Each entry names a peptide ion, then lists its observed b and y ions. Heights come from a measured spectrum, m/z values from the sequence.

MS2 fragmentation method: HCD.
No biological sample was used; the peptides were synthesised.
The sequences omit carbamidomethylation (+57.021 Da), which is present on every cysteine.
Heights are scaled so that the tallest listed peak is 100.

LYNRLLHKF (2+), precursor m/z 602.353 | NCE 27
<pre>
166.086  9 (y1)
294.181  23 (y2)
431.240  6 (y3)
455.767  7 (b7²⁺)
519.814  100 (b8²⁺)
545.811  5 (y8²⁺)
773.467  15 (b6)
910.526  35 (b7)
927.552  5 (y7)
</pre>

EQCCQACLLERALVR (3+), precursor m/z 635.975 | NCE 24
<pre>
175.119  2 (y1)
258.108  11 (b2)
274.187  1 (y2)
307.708  3 (y5²⁺)
372.230  7 (y6²⁺)
387.271  1 (y3)
418.139  2 (b3)
428.772  13 (y7²⁺)
458.309  1 (y4)
485.314  12 (y8²⁺)
565.329  44 (y9²⁺)
600.848  78 (y10²⁺)
664.877  54 (y11²⁺)
744.892  79 (y12²⁺)
824.908  100 (y13²⁺)
888.937  1 (y14²⁺)
</pre>

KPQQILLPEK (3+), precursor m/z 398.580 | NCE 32
<pre>
147.113  20 (y1)
187.108  7 (y3²⁺)
226.155  17 (b2)
241.640  3 (b4²⁺)
243.650  1 (y4²⁺)
276.155  14 (y2)
298.182  2 (b5²⁺)
354.214  6 (b3)
354.724  1 (b6²⁺)
373.208  100 (y3)
482.272  39 (b4)
486.292  31 (y4)
524.313  1 (b9²⁺)
595.356  42 (b5)
599.376  8 (y5)
708.440  17 (b6)
712.460  1 (y6)
821.524  1 (b7)
</pre>

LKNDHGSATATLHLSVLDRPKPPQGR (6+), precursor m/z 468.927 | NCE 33
<pre>
175.119  10 (y1)
228.138  3 (y6³⁺)
232.140  7 (y2)
242.186  5 (b2)
277.656  11 (y5²⁺)
360.199  5 (y3)
390.230  9 (y7²⁺)
412.206  8 (b8²⁺)
450.593  12 (y12³⁺)
457.252  26 (y4)
462.730  4 (b9²⁺)
468.280  26 (y8²⁺)
488.288  5 (y13³⁺)
498.249  7 (b10²⁺)
525.794  7 (y9²⁺)
533.974  43 (y14³⁺)
548.773  8 (b11²⁺)
554.305  12 (y5)
571.669  8 (y15³⁺)
582.336  27 (y10²⁺)
605.351  11 (y16³⁺)
629.030  12 (y17³⁺)
631.870  18 (y11²⁺)
662.713  11 (y18³⁺)
675.386  100 (y12²⁺)
686.392  5 (y19³⁺)
731.928  55 (y13²⁺)
779.452  13 (y7)
800.458  20 (y14²⁺)
857.000  8 (y15²⁺)
</pre>

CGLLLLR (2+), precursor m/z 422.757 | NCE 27
<pre>
175.119  17 (y1)
218.059  49 (b2)
257.689  3 (y4²⁺)
288.203  23 (y2)
314.231  2 (y5²⁺)
331.143  54 (b3)
401.287  65 (y3)
444.228  5 (b4)
514.371  100 (y4)
557.312  2 (b5)
627.455  49 (y5)
684.477  51 (y6)
</pre>

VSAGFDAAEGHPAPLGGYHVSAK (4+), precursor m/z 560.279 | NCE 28
<pre>
147.113  20 (y1)
187.108  67 (b2)
315.166  13 (b4)
409.711  11 (y8²⁺)
514.780  29 (y10²⁺)
550.298  12 (y11²⁺)
554.618  50 (y17³⁺)
592.960  37 (y18³⁺)
598.825  17 (y12²⁺)
641.983  34 (y19³⁺)
660.990  47 (y20³⁺)
667.354  11 (y13²⁺)
684.669  45 (y21³⁺)
695.865  16 (y14²⁺)
713.680  27 (y22³⁺)
760.386  30 (y15²⁺)
761.394  22 (y7)
795.905  67 (y16²⁺)
818.416  22 (y8)
831.423  60 (y17²⁺)
888.937  100 (y18²⁺)
962.471  24 (y19²⁺)
990.982  38 (y20²⁺)
1028.552  16 (y10)
1196.642  16 (y12)
</pre>

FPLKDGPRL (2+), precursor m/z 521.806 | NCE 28
<pre>
132.102  10 (y1)
245.128  19 (b2)
343.203  4 (y6²⁺)
358.213  8 (b3)
385.256  2 (y3)
399.745  10 (y7²⁺)
442.277  46 (y4)
448.272  100 (y8²⁺)
486.307  5 (b4)
557.304  28 (y5)
601.334  12 (b5)
685.399  34 (y6)
798.483  36 (y7)
895.536  9 (y8)
</pre>

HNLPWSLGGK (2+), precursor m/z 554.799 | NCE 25
<pre>
147.113  5 (y1)
204.134  9 (y2)
252.109  77 (b2)
261.156  23 (y3)
365.193  49 (b3)
372.706  2 (y7²⁺)
374.240  8 (y4)
461.272  11 (y5)
647.351  5 (y6)
648.325  5 (b5)
735.357  5 (b6)
744.404  100 (y7)
848.441  10 (b7)
857.488  75 (y8)
905.463  7 (b8)
962.484  6 (b9)
971.531  86 (y9)
</pre>

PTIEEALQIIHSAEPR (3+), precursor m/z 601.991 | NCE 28
<pre>
175.119  3 (y1)
199.108  47 (b2)
272.172  66 (y2)
312.192  9 (b3)
348.675  18 (y6²⁺)
401.214  4 (y3)
405.217  5 (y7²⁺)
441.234  12 (b4)
461.759  5 (y8²⁺)
472.251  5 (y4)
525.788  9 (y9²⁺)
559.283  38 (y5)
570.277  6 (b5)
582.330  13 (y10²⁺)
617.849  24 (y11²⁺)
623.346  12 (b11²⁺)
641.314  11 (b6)
666.862  6 (b12²⁺)
682.370  39 (y12²⁺)
696.342  40 (y6)
702.380  8 (b13²⁺)
746.891  70 (y13²⁺)
754.398  8 (b7)
766.901  30 (b14²⁺)
803.433  100 (y14²⁺)
809.426  13 (y7)
853.957  57 (y15²⁺)
882.457  16 (b8)
922.510  10 (y8)
995.541  13 (b9)
1108.625  4 (b10)
</pre>

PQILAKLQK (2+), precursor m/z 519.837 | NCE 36
<pre>
147.113  20 (y1)
226.119  100 (b2)
275.171  9 (y2)
339.203  28 (b3)
388.255  17 (y3)
452.287  6 (b4)
516.350  15 (y4)
523.324  6 (b5)
587.388  22 (y5)
651.419  3 (b6)
700.472  33 (y6)
813.556  40 (y7)
941.614  9 (y8)
</pre>

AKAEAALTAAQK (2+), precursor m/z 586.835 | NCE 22
<pre>
147.113  8 (y1)
200.139  60 (b2)
271.176  10 (b3)
275.171  5 (y2)
346.208  6 (y3)
400.219  16 (b4)
417.246  8 (y4)
471.256  16 (b5)
518.293  16 (y5)
542.293  14 (b6)
551.317  12 (y11²⁺)
631.377  20 (y6)
655.377  15 (b7)
702.414  24 (y7)
756.425  8 (b8)
773.452  26 (y8)
827.462  7 (b9)
898.499  7 (b10)
902.494  27 (y9)
973.531  100 (y10)
1026.558  10 (b11)
</pre>

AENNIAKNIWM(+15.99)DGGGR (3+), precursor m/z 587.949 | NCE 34
<pre>
175.119  16 (y1)
201.087  35 (b2)
232.140  4 (y2)
289.162  7 (y3)
304.626  4 (y6²⁺)
315.130  9 (b3)
346.183  100 (y4)
397.666  7 (y7²⁺)
428.220  2 (b8²⁺)
429.173  18 (b4)
461.210  93 (y5)
542.257  12 (b5)
575.277  17 (y10²⁺)
608.246  66 (y6)
610.796  39 (y11²⁺)
667.338  8 (y12²⁺)
724.359  9 (y13²⁺)
741.389  7 (b7)
781.381  6 (y14²⁺)
794.325  43 (y7)
855.432  18 (b8)
907.409  13 (y8)
968.516  11 (b9)
1021.452  25 (y9)
1149.547  5 (y10)
1220.584  5 (y11)
</pre>

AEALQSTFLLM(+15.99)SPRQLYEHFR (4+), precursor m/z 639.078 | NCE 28
<pre>
175.119  4 (y1)
201.087  100 (b2)
272.124  97 (b3)
385.208  21 (b4)
513.267  8 (b5)
531.605  10 (y12³⁺)
569.300  20 (y13³⁺)
618.322  46 (y14³⁺)
623.328  22 (y9²⁺)
652.005  18 (y15³⁺)
666.844  29 (y10²⁺)
681.016  27 (y16³⁺)
723.702  9 (y17³⁺)
740.362  65 (y11²⁺)
761.397  17 (y18³⁺)
796.904  99 (y12²⁺)
853.446  87 (y13²⁺)
926.980  51 (y14²⁺)
977.504  27 (y15²⁺)
1021.020  64 (y16²⁺)
</pre>